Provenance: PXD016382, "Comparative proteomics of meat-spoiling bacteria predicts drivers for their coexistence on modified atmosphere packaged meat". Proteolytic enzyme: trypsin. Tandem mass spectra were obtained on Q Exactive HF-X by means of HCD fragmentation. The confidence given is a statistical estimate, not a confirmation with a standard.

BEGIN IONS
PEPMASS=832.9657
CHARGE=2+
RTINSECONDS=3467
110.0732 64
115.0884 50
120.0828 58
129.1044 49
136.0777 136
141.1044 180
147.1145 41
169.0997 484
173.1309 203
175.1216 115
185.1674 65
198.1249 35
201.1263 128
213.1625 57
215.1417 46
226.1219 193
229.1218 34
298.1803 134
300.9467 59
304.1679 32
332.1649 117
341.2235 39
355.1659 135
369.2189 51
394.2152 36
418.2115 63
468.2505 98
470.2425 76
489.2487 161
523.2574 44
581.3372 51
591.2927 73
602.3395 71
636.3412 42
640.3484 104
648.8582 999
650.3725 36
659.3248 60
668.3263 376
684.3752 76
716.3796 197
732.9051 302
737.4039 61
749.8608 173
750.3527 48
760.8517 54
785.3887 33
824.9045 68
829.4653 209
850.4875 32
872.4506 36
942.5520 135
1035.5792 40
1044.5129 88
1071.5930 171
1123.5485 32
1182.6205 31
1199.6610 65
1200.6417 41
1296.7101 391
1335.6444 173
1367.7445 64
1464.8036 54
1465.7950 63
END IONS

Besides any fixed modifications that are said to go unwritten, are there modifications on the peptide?
No reportable modification.

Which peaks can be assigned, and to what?
ion	m/z
y1 +R	175.12
y2 +E	304.17
y3 +N	418.21
y4 +A	489.25
y5 +I	602.34
y6 +N	716.38
y7 +L	829.47
y8 +L	942.55
y9 +E	1071.59
y10 +Q	1199.66
y11 +P	1296.71
y11^2	648.86
y12 +A	1367.74
y12^2	684.38
y13 +P	1464.80
y13^2	732.91
b2 +SL	201.13
b3 +P	298.18
b4 +A	369.22
y10-NH3	1182.62
y11-NH3^2	640.35
a2	173.13
a4	341.22
int PA-CO	141.10
int PA	169.10
int PQ-CO	198.12
int PQ	226.12
int PQE	355.17
int PAPQ	394.22
int PQEL	468.25
int PAPQE	523.26
int PQELL	581.34
int PAPQEL	636.34
y13 isotope	1465.80

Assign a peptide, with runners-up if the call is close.
SLPAPQELLNIANER [99%]

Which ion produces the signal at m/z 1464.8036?
At m/z 1464.8036: y13, corresponding to the last 13 residues (PAPQELLNIANER), charge 1+.

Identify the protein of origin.
HPr kinase/phosphorylase (hprK, A0A1D2K0T4, Brochothrix thermosphacta), residues 93 to 107.